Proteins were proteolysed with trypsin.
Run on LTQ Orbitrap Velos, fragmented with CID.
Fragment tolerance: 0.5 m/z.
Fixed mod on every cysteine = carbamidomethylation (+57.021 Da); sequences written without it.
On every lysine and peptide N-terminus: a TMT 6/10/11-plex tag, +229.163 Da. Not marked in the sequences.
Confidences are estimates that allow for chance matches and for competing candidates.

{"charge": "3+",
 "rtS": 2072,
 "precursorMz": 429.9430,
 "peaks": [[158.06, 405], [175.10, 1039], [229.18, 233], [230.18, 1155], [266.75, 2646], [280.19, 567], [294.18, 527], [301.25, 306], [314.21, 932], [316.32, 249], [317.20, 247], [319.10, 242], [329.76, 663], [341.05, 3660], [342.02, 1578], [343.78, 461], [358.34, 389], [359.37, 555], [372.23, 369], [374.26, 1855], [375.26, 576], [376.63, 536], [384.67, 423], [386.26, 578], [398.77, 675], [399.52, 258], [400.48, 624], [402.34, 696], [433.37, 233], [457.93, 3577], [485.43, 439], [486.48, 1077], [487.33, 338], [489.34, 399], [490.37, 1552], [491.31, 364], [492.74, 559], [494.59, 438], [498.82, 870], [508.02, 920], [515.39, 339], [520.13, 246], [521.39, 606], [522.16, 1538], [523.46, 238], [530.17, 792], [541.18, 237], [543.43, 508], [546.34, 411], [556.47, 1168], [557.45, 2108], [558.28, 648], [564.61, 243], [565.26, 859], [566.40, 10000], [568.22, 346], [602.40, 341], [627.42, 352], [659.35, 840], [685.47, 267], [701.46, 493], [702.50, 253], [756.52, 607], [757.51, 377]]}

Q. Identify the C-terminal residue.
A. Arginine, symbol R.

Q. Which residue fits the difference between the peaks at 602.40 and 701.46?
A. The gap comes to 99.06. The residue that fits is valine (V), residue mass 99.07.

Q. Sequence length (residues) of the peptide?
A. The peptide is 8 residues long.

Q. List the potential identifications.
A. KVIDGAAR 99%

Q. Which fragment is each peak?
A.
175.10 y1
374.26 y4
375.26 y4 isotope
457.93 b4²⁺
486.48 b5²⁺
489.34 y5
522.16 b6²⁺
557.45 b7²⁺
602.40 y6
701.46 y7
702.50 y7 isotope

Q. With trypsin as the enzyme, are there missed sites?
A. 1, C-terminal to K1.

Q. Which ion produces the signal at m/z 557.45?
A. m/z 557.45 corresponds to b7²⁺, i.e. the first 7 residues (KVIDGAA), charge 2+.

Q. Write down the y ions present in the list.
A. y1, y4, y5, y6 and y7.

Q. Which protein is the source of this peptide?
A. Uncharacterized protein (PECAL_4P03940, A0A8J2SIB2), residues 1327 to 1334 (other genes whose proteins hold it: 2).